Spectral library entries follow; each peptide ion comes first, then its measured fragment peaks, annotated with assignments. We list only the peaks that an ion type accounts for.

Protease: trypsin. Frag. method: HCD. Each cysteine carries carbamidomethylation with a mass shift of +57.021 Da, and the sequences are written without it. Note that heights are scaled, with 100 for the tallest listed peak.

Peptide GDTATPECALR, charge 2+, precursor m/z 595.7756
173.092 8.4 <internal TA>
175.119 15.2 <y1>
256.094 11.9 <b3-H2O>
274.104 13.8 <b3>
327.129 10.4 <b4-H2O>
373.185 13.1 <y6(2+)>
428.174 7.5 <b5-H2O>
446.187 6.5 <b5>
500.748 5.7 <y9-H2O(2+)>
519.271 8.4 <y4>
586.768 4.8 <prec-H2O(2+)>
648.311 4.9 <y5>
745.365 100.0 <y6>
846.412 29.8 <y7>
917.449 10.6 <y8>
How sure: high

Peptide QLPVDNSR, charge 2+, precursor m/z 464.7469
169.134 19.1 <internal PV-CO>
175.120 3.3 <y1>
197.129 30.3 <internal PV>
214.155 39.9 <a2>
224.140 12.3 <b2-H2O>
225.123 1.6 <b2-NH3>
242.149 8.5 <b2>
312.158 1.5 <internal PVD>
344.175 36.8 <y6(2+)>
376.195 12.4 <y3>
455.740 4.9 <prec-H2O(2+)>
474.193 1.3 <y4-NH3>
491.221 18.5 <y4>
590.289 15.0 <y5>
670.319 3.8 <y6-NH3>
687.343 100.0 <y6>
How sure: high

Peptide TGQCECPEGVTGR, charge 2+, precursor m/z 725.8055
131.081 3.5 <a2>
133.043 4.7 <Imm-C(cam)>
159.077 8.3 <b2>
175.119 6.1 <y1>
186.088 5.6 <internal GQ>
232.141 11.4 <y2>
272.069 4.9 <internal CE-H2O>
287.135 16.4 <b3>
290.081 8.2 <internal CE>
333.188 31.2 <y3>
418.139 3.4 <internal QCE>
432.255 3.6 <y4>
447.165 10.1 <b4>
450.108 7.4 <internal CEC>
489.278 21.1 <y5>
558.197 4.3 <b5-H2O>
576.208 6.1 <b5>
637.768 15.5 <y11-H2O(2+)>
697.356 3.6 <y7-H2O>
715.374 100.0 <y7>
736.237 3.3 <b6>
858.386 3.1 <y8-NH3>
875.405 55.0 <y8>
986.430 4.2 <y9-H2O>
1004.447 38.4 <y9>
1164.481 49.7 <y10>
How sure: high

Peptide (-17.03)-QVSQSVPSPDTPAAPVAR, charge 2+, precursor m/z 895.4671
175.119 3.9 <y1>
185.092 2.4 <internal PS>
198.087 14.5 <internal SQ-H2O>
216.097 12.3 <internal SQ>
297.155 3.6 <internal VSQ-H2O>
298.140 4.6 <b3>
314.135 1.7 <internal PDT>
315.166 4.2 <internal VSQ>
408.186 7.9 <b4-H2O>
426.197 11.1 <b4>
442.277 8.1 <y4>
495.219 33.3 <b5-H2O>
497.767 3.5 <y10(2+)>
513.230 8.3 <b5>
589.814 4.4 <y12(2+)>
594.288 6.5 <b6-H2O>
595.267 2.5 <b6-NH3>
681.404 9.9 <y7>
782.451 12.6 <y8>
994.530 10.1 <y10>
1160.596 2.6 <y12-H2O>
1178.614 100.0 <y12>
How sure: fairly high

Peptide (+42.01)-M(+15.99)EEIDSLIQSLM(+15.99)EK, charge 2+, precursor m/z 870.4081
129.102 7.1 <y1-H2O>
162.059 8.2 <a1>
190.053 100.0 <b1>
241.083 9.3 <internal EE-H2O>
259.092 77.3 <internal EE>
319.096 49.8 <b2>
354.167 10.0 <internal EEI-H2O>
372.176 11.5 <internal EEI>
384.140 7.4 <b3-CH4SO>
420.136 8.3 <a3>
423.190 33.7 <y3>
448.138 96.1 <b3>
559.306 9.3 <y5-CH4SO>
561.221 47.0 <b4>
623.304 56.8 <y5>
745.267 23.6 <b6-H2O>
751.362 57.9 <y6>
763.277 24.5 <b6>
800.448 27.3 <y7-CH4SO>
864.446 65.1 <y7>
977.528 10.5 <y8>
1064.565 37.5 <y9>
1115.586 30.5 <y10-CH4SO>
1179.598 69.5 <y10>
1292.675 35.2 <y11>
1550.747 10.1 <y13>
How sure: high

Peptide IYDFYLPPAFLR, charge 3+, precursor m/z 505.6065
120.081 51.5 <Imm-F>
136.075 59.9 <Imm-Y>
175.119 12.1 <y1>
249.157 9.0 <a2>
277.156 8.8 <b2>
288.203 10.0 <y2>
302.184 27.2 <y5(2+)>
311.139 23.5 <internal FY>
350.710 56.6 <y6(2+)>
392.179 22.7 <b3>
426.164 32.9 <internal YDF>
539.247 11.2 <b4>
603.362 100.0 <y5>
700.411 78.7 <y6>
How sure: high